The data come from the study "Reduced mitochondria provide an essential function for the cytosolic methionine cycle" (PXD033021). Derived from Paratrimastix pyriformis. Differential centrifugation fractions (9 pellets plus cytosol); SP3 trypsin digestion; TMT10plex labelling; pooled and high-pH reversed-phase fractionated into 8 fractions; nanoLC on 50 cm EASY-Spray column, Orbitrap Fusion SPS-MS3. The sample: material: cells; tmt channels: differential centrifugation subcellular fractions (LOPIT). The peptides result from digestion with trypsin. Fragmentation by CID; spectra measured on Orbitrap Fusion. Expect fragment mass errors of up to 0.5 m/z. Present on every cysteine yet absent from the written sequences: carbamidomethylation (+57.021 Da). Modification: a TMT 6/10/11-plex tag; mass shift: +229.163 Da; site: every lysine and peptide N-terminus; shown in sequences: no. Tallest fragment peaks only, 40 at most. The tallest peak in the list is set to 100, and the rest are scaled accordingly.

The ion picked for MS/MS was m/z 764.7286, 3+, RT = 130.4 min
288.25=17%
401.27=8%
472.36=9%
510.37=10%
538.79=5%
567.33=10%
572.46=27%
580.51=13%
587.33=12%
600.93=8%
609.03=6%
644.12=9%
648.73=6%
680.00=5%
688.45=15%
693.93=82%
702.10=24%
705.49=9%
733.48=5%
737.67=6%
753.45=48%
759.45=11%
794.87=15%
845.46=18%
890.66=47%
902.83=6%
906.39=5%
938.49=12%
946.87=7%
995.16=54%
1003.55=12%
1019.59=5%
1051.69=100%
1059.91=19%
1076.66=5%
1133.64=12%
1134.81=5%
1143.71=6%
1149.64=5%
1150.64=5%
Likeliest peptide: MCIVTNAGGPGVM[+15.9949]ATDALIR 99%
Error: +0.0 ppm | Matched intensity: 39% | Species: Paratrimastix pyriformis | Measured neutral mass: 2291.164 Da
Fragment matches:
y2: 288.25
y3: 401.27
y4: 472.36
b7++: 510.37
b8++: 538.79
b9++: 567.33
y11++: 580.51
y5: 587.33
y12++: 609.03
y6: 688.45
b12++: 693.93
a4: 705.49
b4: 733.48
y7: 759.45
y8: 906.39
b7: 1019.59
b19++: 1059.91
b8: 1076.66
b9: 1133.64
b9 M+1: 1134.81